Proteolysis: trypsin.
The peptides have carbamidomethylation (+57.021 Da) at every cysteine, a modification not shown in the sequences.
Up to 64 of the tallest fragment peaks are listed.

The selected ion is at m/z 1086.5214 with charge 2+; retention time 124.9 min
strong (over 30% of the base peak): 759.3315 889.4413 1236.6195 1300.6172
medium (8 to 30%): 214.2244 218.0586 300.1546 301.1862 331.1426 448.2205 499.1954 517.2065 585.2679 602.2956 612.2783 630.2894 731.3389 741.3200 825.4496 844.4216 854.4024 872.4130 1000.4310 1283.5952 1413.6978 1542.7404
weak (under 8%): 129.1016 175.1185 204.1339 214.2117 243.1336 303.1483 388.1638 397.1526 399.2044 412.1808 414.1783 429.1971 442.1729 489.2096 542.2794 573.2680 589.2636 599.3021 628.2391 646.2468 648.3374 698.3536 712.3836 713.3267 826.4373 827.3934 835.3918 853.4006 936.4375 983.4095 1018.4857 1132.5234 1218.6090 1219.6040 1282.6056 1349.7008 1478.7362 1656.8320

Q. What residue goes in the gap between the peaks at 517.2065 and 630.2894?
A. The match is leucine or isoleucine (L/I): gap 113.0829, residue mass 113.0841.

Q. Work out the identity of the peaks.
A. y2 204.1339 | y3 301.1862 | y4 448.2205 | y6 648.3374 | y9 889.4413 | y10 1018.4857 | y11 1132.5234 | y13 1300.6172 | y14 1413.6978 | y15 1542.7404 | b2 218.0586 | b3 331.1426 | b4 388.1638 | b5 517.2065 | b6 630.2894 | b7 759.3315 | b8 872.4130 | b12 1283.5952 | y1-H2O 129.1016 | y9-CH4SO 825.4496 | y13-CH4SO 1236.6195 | y13-H2O 1282.6056 | y14-CH4SO 1349.7008 | y14-H2O^2 698.3536 | y15-CH4SO 1478.7362 | b5-H2O 499.1954 | b6-H2O 612.2783 | b7-H2O 741.3200 | b8-H2O 854.4024 | a3 303.1483 | a5 489.2096 | a6 602.2956 | a7 731.3389 | a8 844.4216 | internal EI 243.1336 | internal LGE 300.1546 | internal PANE 412.1808 | internal GEIE 429.1971 | internal PGSSIM[+15.9949] 589.2636

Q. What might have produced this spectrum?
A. CGLGEIEIPANEPGSSIM[+15.9949]PGK
Est. probability: 99%

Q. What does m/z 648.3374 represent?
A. That's y6 at m/z 648.3374, in other words the last 6 residues (SIMPGK), charge 1+.

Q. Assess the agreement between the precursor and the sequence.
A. A theoretical m/z of 1086.5192 puts the error at +2.0 ppm.

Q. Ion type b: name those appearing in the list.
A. b2, b3, b4, b5, b6, b7, b8 and b12.